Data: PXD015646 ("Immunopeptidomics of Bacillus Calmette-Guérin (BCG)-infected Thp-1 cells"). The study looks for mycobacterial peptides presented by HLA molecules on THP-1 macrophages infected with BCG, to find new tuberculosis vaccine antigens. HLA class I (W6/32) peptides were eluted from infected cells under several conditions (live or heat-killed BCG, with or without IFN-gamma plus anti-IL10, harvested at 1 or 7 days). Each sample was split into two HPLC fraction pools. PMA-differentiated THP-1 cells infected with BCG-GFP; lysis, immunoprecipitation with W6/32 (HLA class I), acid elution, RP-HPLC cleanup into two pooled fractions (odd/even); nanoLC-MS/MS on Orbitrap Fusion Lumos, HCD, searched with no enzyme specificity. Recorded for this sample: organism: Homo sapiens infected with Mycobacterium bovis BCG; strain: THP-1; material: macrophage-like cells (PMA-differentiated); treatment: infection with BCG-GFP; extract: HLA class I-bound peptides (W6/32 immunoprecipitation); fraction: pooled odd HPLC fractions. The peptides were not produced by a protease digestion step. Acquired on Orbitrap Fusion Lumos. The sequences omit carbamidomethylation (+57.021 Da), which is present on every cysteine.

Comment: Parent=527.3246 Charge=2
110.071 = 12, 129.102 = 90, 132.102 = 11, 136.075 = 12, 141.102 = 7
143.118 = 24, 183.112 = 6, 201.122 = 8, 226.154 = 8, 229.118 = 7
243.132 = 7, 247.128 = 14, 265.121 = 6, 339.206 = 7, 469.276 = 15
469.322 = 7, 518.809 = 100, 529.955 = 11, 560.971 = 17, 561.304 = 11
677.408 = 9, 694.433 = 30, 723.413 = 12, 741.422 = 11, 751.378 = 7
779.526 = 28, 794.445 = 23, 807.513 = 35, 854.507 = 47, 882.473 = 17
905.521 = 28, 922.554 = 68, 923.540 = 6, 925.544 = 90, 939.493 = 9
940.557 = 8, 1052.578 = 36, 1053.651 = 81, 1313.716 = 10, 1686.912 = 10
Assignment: KAIRPQIDL
Assignment confidence: 99%
Mods: none | Molecular formula: C47H84N14O13 | Backbone bonds with an ion: 7 of 8 | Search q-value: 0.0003 | Source protein: DNA-dependent protein kinase catalytic subunit (PRKDC, P78527) | Precursor neutral mass: 1052.635 Da | Order not fixed by the main ion series: P5-Q6
Labelled peaks: y1 = 132.10 | b2-NH3 = 183.11 | y2-H2O = 229.12 | y2 = 247.13 | b6-NH3 2+ = 339.21 | b4 = 469.32 | parent-NH3 2+ = 518.81 | b6-NH3 = 677.41 | b6 = 694.43 | y6-H2O = 723.41 | y6 = 741.42 | a7 = 779.53 | b7 = 807.51 | y7 = 854.51 | b8-NH3 = 905.52 | y8 = 925.54